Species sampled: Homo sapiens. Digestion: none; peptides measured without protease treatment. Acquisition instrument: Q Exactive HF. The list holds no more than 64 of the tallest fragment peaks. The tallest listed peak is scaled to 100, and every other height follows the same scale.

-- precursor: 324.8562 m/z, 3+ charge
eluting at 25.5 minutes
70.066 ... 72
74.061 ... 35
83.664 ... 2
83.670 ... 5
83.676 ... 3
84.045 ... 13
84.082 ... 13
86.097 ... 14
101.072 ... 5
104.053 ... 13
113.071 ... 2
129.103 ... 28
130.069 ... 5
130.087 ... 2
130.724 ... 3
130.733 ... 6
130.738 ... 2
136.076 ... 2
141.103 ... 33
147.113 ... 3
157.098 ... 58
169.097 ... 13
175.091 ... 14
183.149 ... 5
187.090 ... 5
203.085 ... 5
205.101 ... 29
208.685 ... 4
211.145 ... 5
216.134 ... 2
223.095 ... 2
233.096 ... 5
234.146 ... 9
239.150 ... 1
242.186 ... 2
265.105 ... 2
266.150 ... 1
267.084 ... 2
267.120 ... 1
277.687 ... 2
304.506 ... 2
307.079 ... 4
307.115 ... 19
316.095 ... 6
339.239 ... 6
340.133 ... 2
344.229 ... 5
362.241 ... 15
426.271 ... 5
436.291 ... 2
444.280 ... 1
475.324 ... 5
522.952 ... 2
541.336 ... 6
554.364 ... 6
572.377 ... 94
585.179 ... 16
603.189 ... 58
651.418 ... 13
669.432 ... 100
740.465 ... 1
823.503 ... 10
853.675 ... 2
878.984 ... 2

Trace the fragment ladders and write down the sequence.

The neutral mass calculated from the precursor m/z 324.8562 and charge 3+ is 971.547 Da.

y ions, from the C-terminus, starting at water plus a proton (19.018):
y1 147.113: +128.095 = K
y2 234.146: +87.033 = S
y3 362.241: +128.095 = K
y4 475.324: +113.083 = L/I
y5 572.377: +97.053 = P
y6 669.432: +97.055 = P
y7 740.465: +71.033 = A
MH+ exceeds the last y ion by 232.09, corresponding to a gap consistent with M + T

From these steps alone: [232.09]APPLKSK. Leu and Ile weigh the same, so both are written L.

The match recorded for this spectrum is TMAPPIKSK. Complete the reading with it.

232.09 Da is TM, whose residues add up to 232.088.
Calculated mass 971.547 Da; observed 971.547 Da.

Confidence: 99%
Ion assignments: immonium P (70.066); y1++ (74.061); immonium K-NH3 (84.082); immonium L/I (86.097); immonium M (104.053); y1-H2O (129.103); y1-NH3 (130.087); internal AP-CO (141.103); y1 (147.113); internal AP (169.097); internal MA-CO (175.091); internal PI-CO (183.149); internal MA (203.085); a2 (205.101); internal PI (211.145); y2-H2O (216.134); b2 (233.096); y2 (234.146); internal IK (242.186); internal APP (266.150); y5-H2O++ (277.687); internal PIK (339.239); y3-H2O (344.229); y3 (362.241); internal PIKS (426.271); internal PPIK (436.291); y4 (475.324); y5-H2O (554.364); y5 (572.377); y6-H2O (651.418); y6 (669.432); y7 (740.465)